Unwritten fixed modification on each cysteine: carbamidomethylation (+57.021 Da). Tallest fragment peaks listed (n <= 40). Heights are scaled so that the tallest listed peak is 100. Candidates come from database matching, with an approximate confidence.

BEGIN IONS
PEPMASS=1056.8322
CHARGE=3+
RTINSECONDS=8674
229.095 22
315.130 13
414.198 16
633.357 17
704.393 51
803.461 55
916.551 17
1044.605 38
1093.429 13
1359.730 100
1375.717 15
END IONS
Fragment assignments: y6 633.357, y7 +A 704.393, y8 +V 803.461, y9 +I 916.551, y11 +GA 1044.605, y14 +PSM 1359.730, b4 315.130, b5 +V 414.198
Putative IDs:
1. AGADVVDAAVDSMSGM(ox)TSQPSMGAIVASLQGTK	about even, 40%
2. AGADVVDAAVDSM(ox)SGMTSQPSMGAIVASLQGTK	about even, 40%
3. AGADVVDAAVDSMSGMTSQPSM(ox)GAIVASLQGTK	less likely, 5%
Same sequence; the site is what is uncertain.
Protein: Pyruvate carboxylase 1 (pyc-1, O17732)
Organism: Caenorhabditis elegans
Neutral mass: 3167.475 Da

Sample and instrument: The sample under study is from Caenorhabditis elegans. Sample conditions: material: whole animals, neuronal proteins labelled by TurboID; genotype: pkc-1(nj3) loss of function; pan-neuronal TurboID; time: young adult; extract: streptavidin-enriched proteins, total peptides. Cleaved with trypsin. Mass spectrometer Q Exactive HF, fragmentation HCD.